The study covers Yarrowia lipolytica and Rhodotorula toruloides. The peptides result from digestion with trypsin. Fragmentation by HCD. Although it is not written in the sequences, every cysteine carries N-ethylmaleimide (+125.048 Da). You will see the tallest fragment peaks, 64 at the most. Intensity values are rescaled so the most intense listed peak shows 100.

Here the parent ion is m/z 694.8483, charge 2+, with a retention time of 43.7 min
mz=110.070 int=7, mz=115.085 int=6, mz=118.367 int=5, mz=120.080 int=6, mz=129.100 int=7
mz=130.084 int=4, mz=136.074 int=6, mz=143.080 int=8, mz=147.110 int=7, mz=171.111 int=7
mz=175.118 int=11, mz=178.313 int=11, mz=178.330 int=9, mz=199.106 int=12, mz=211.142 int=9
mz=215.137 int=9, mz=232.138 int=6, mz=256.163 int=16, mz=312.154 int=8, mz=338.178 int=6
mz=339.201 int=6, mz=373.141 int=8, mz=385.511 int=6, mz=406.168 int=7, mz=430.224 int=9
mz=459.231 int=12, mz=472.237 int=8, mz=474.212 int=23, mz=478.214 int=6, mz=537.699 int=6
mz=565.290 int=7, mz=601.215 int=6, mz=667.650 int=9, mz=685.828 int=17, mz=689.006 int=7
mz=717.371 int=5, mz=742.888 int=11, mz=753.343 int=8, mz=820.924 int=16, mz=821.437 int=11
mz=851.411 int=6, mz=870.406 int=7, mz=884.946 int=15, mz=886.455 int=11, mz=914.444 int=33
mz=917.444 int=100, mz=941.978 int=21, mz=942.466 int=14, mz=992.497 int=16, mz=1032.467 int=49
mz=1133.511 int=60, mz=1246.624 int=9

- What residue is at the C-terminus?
  Lysine, K.

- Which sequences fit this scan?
  AALTDPTQLDSEK
Posterior probability: 99%

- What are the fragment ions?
  a2+ at 115.085, y1-H2O+ at 129.100, y1-NH3+ at 130.084, b2+ at 143.080, y1+ at 147.110, internal PT-CO at 171.111, internal PT at 199.106, internal LT at 215.137, b3+ at 256.163, b4-H2O+ at 339.201, y8++ at 459.231, b5+ at 472.237, y4+ at 478.214, precursor-H2O++ at 685.828, y8+ at 917.444, y9+ at 1032.467, y10+ at 1133.511, y11+ at 1246.624

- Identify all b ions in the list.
  b2, b3 and b5.

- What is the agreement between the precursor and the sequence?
  Theoretical m/z = 694.8488, thus error = -0.7 ppm.

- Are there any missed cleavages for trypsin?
  No site was missed.